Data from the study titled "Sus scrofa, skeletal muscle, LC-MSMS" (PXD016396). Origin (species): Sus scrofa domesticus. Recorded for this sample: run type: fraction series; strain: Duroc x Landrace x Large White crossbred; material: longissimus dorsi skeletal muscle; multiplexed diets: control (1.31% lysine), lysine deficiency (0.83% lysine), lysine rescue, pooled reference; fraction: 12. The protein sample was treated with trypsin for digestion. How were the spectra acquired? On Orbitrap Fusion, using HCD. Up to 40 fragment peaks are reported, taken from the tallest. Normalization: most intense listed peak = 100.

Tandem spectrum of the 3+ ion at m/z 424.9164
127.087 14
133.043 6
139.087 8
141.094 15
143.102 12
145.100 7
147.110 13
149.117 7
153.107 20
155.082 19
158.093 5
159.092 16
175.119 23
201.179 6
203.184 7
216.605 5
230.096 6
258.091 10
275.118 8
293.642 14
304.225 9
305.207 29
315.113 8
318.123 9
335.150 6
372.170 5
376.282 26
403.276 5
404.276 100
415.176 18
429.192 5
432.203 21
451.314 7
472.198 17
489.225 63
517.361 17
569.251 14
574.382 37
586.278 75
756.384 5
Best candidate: [+304.2054]-VIGLPGPC[+57.0215]R (confident)
Modified residues: an iTRAQ 8-plex tag on the N-terminus and carbamidomethylation on C8
Molecular formula: C49[13C]7H97N16[15N]O14S
Theoretical neutral mass: 1271.7327 Da
Precursor error: -4.2 ppm
Cleavages seen: 7 of 8
Precursor neutral mass: 1271.727 Da
Order not fixed by the main ion series: V1-I2
Peak labels: PG-CO internal (127.087), immonium C(cam) (133.043), PG internal (155.082), y1-NH3+ (158.093), y1+ (175.119), y3++ (216.605), PC[+57.0215]-CO internal (230.096), PC[+57.0215] internal (258.091), y5++ (293.642), GPC[+57.0215] internal (315.113), y2-NH3+ (318.123), y2+ (335.150), a1+ (376.282), y3-NH3+ (415.176), y3+ (432.203), y4-NH3+ (472.198), y4+ (489.225), b2+ (517.361), y5-NH3+ (569.251), b3+ (574.382), y5+ (586.278), y7+ (756.384)